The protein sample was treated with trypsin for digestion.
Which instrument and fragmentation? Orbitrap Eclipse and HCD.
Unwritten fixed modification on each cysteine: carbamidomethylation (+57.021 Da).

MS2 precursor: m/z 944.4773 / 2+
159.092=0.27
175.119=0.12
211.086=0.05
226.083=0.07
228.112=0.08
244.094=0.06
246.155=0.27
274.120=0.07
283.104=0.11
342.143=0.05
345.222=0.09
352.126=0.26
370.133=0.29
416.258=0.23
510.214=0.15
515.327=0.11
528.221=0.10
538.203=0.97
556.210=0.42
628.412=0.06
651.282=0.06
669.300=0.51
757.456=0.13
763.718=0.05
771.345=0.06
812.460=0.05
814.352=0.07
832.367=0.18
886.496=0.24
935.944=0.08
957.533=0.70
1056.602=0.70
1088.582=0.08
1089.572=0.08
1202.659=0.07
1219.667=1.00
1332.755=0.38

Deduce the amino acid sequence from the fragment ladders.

The neutral mass calculated from the precursor m/z 944.4773 and charge 2+ is 1886.940 Da.

y series, read from the C-terminus, beginning at water plus a proton (19.018):
y1 175.119: +156.101 = R
y2 246.155: +71.036 = A
y3 345.222: +99.067 = V
y4 416.258: +71.036 = A
y5 515.327: +99.069 = V
y6 628.412: +113.085 = L/I
y7 757.456: +129.044 = E
y8 886.496: +129.040 = E
y9 957.533: +71.037 = A
y10 1056.602: +99.069 = V
y11 1219.667: +163.065 = Y
y12 1332.755: +113.088 = L/I
Taking the last y ion from MH+ leaves 555.19 = an unresolved gap

b ladder from the N-terminus, baseline proton = 1.007:
b ion 226.083: +225.076 = an unresolved gap
b ion 283.104: +57.021 = G
b ion 370.133: +87.029 = S
b ion 556.210: +186.077 = W
b ion 669.300: +113.090 = L/I
b ion 832.367: +163.067 = Y

Together the steps give <225.076>GSWLYVAEELVAVAR, with each open stretch written as its mass. Mass does not tell L from I, so L stands for either.

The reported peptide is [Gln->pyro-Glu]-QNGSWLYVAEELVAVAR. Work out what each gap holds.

225.076 Da is [Gln->pyro-Glu]-QN, whose residues add up to 225.075.
Peptide mass: 1886.953 Da (calculated).

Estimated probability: 0.99
Matched peaks:
y1	175.119
y2	246.155
y3	345.222
y4	416.258
y5	515.327
y6	628.412
y7	757.456
y8	886.496
y9	957.533
y10	1056.602
y11	1219.667
y12	1332.755
b2	226.083
b3	283.104
b4	370.133
b5	556.210
b6	669.300
b7	832.367
y11-NH3	1202.659
b4-H2O	352.126
b5-H2O	538.203
b6-H2O	651.282
b7-H2O	814.352
a4	342.143
a5	528.221
int SW	274.120
W immonium	159.092